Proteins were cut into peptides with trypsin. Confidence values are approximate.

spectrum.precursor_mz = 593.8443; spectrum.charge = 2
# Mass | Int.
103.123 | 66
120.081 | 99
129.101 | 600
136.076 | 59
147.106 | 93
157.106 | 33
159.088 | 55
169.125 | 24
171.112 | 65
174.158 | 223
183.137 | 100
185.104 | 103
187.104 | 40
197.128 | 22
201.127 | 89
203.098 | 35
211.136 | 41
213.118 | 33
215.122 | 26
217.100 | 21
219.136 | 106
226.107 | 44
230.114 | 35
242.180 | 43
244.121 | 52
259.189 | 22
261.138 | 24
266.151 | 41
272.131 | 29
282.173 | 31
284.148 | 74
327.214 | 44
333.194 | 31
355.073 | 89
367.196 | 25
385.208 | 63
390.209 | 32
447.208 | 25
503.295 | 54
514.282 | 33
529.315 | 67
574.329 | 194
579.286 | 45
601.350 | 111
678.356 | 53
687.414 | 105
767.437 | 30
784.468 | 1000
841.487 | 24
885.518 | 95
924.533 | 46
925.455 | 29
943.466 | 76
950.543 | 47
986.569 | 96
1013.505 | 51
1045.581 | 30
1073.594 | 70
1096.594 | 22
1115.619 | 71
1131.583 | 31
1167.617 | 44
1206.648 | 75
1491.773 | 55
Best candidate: LSTTPIAINTR - confident
Mods: none
Molecular formula: C51H91N15O17
Precursor mass error: +1.9 ppm
Share of listed intensity explained: 35%
Cleavages seen: 8 of 10
Order taken from the database: N9-R11
Ion assignments: y_7 at 784.468 | y_5 at 574.329 | y_6 at 687.414 | y_9 at 986.569 | y_8 at 885.518 | b_2 at 201.127 | y_10 at 1073.594 | b_4-18 at 385.208 | y_4 at 503.295 | y_3 at 390.209 | y_7-17 at 767.437